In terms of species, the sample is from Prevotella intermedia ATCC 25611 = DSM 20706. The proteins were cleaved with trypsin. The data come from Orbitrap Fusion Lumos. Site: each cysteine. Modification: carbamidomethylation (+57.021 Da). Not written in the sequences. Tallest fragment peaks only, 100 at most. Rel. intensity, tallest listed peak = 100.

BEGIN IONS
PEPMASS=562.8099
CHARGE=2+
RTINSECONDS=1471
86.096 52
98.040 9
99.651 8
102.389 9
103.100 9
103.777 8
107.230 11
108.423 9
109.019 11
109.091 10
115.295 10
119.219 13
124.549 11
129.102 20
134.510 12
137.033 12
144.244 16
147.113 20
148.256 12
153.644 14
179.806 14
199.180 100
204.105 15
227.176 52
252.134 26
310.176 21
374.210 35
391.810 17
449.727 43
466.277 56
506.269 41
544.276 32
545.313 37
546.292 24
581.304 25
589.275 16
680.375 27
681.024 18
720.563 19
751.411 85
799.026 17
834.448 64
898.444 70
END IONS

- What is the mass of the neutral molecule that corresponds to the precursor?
  From (m/z − 1.00728) × 2 we get 1123.605 Da.

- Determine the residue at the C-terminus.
  K, that is, lysine.

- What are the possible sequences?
  IIM(+15.99)AVDYRK (0.99)

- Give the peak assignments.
  86.096  immonium L/I
129.102  y1-H2O
147.113  y1
199.180  a2
227.176  b2
374.210  b3
449.727  y7++
466.277  y3
506.269  y8++
581.304  y4
680.375  y5
751.411  y6
834.448  y7-CH4SO
898.444  y7

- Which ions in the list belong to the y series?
  y1, y3, y4, y5, y6, y7 and y8.

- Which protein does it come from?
  Bifunctional protein FolD (folD, A0A0S3UI34), residues 110 to 118.

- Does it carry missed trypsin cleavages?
  The chain stayed uncut after R8, which makes 1.